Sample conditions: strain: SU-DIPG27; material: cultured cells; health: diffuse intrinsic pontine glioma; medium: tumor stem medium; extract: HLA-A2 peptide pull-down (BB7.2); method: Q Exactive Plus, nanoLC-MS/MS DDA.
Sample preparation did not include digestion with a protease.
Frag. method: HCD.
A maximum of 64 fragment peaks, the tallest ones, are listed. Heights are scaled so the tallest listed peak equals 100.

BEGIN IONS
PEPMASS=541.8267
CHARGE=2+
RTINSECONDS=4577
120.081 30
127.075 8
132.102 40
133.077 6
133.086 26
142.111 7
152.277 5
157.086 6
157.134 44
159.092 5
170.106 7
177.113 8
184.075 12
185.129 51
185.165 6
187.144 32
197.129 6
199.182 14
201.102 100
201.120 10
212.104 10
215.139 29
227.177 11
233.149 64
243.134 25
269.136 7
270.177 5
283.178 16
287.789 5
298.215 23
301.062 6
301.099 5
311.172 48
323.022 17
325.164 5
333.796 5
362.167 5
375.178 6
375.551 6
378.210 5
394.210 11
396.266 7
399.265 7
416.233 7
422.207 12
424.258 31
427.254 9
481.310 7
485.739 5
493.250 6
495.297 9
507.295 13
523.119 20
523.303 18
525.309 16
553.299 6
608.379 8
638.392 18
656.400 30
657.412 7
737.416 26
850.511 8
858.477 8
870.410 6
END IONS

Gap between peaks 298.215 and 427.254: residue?
The distance between the peaks is 129.039, which fits the residue mass of glutamate (E), 129.043.

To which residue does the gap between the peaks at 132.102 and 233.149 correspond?
Measured gap 101.047 versus residue mass 101.048: a match to threonine (T).

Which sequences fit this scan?
ALLEPGGVLTI, probability 99%

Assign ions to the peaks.
132.102 y1, 233.149 y2, 656.400 y7, 185.129 b2, 298.215 b3, 427.254 b4, 737.416 b8, 850.511 b9, 215.139 y2-H2O, 638.392 y7-H2O, 157.134 a2, 212.104 int(PGG), 311.172 int(PGGV), 424.258 int(PGGVL)

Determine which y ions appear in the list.
y1, y2 and y7.

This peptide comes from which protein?
Midasin (MDN1, Q9NU22), residues 2257 to 2267.

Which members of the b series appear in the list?
b2, b3, b4, b8 and b9.

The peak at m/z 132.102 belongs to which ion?
m/z 132.102, ion y1, the last residue (I), charge 1+.